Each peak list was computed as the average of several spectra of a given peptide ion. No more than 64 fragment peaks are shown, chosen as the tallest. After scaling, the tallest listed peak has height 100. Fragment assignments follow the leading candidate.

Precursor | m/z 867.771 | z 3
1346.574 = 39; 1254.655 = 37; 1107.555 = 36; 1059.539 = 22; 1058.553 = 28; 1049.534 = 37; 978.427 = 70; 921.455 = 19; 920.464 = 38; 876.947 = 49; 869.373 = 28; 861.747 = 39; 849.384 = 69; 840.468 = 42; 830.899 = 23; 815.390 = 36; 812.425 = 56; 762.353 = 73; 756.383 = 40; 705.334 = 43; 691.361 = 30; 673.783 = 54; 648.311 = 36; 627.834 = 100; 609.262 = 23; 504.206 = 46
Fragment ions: y6 = 648.311 | y7 = 705.334 | y8 = 762.353 | y9 = 849.384 | y10 = 978.427 | y20^2+ = 1049.534 | b4 = 504.206 | b7 = 815.390 | b12^2+ = 691.361 | b14^2+ = 812.425 | b15^2+ = 876.947 | b16^2+ = 920.464 | parent-H2O^3+ = 861.747
Call: MKEDPTLKPILDEIESGGPAAMMK
Match probability: 90%
Modifications: none | Bond coverage: 8 of 23

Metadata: The origin of the sample is Zea mays. Fragmented using CID.